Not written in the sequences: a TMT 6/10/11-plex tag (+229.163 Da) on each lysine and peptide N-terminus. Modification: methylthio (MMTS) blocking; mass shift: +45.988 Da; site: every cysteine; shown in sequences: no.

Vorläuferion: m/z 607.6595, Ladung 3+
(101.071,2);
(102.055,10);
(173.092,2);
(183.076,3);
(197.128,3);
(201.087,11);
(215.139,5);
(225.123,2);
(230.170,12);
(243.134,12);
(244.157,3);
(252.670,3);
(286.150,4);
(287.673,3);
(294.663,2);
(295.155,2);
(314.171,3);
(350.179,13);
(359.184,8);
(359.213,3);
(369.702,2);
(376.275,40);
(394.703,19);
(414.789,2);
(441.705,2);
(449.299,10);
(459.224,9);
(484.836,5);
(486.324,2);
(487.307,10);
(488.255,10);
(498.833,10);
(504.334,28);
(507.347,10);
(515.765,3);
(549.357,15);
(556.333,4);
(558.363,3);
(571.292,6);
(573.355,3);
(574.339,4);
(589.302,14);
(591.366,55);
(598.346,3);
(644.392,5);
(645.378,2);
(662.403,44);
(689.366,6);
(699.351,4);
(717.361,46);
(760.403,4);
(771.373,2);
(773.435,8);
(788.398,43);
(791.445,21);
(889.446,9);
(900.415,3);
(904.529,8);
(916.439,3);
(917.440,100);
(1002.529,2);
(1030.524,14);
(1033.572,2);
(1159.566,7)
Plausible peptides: {"EETQAELEASQK": 0.99}
Modified residues: only the fixed ones
Calculated mass: 1819.9569 Da
Share of listed intensity explained: 81%
Bonds covered: 11 of 11
Protein match: Myosin-4 (Myh4, Q5SX39)
Protein positions: 1465-1476
Species: Mus musculus
Order not shown by the fragments: none
Ion assignments: 917.440 is b6; 591.366 is y3; 717.361 is b4; 662.403 is y4; 788.398 is b5; 376.275 is y1; 504.334 is y2; 791.445 is y5; 589.302 is b3; 1030.524 is b7; 230.170 is whole tag; 243.134 is int(EL); 201.087 is int(AE); 102.055 is imm E; 487.307 is y2-NH3; 488.255 is b2; 889.446 is a6; 904.529 is y6; 773.435 is y5-H2O; 1159.566 is b8; 571.292 is b3-H2O; 689.366 is a4; 215.139 is int(EL-CO); 644.392 is y4-H2O; 699.351 is b4-H2O; 760.403 is a5; 574.339 is y3-NH3; 359.213 is b1; 287.673 is y3-NH3++; 244.157 is y2-NH3++; 573.355 is y3-H2O; 314.171 is int(AEL); 252.670 is y2++; 183.076 is int(AE-H2O); 900.415 is b6-NH3; 101.071 is imm Q; 771.373 is b5-NH3; 173.092 is int(AE-CO); 225.123 is int(EL-H2O); 645.378 is y4-NH3; 486.324 is y2-H2O; 1002.529 is a7; 1033.572 is y7

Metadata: The specimen is from Mus musculus. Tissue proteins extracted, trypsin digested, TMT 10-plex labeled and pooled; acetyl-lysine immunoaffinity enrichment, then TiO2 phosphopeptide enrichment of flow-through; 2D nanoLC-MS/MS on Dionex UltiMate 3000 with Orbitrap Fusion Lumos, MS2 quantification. Proteolytic enzyme: trypsin. Measurements were performed with Orbitrap Fusion Lumos as the instrument.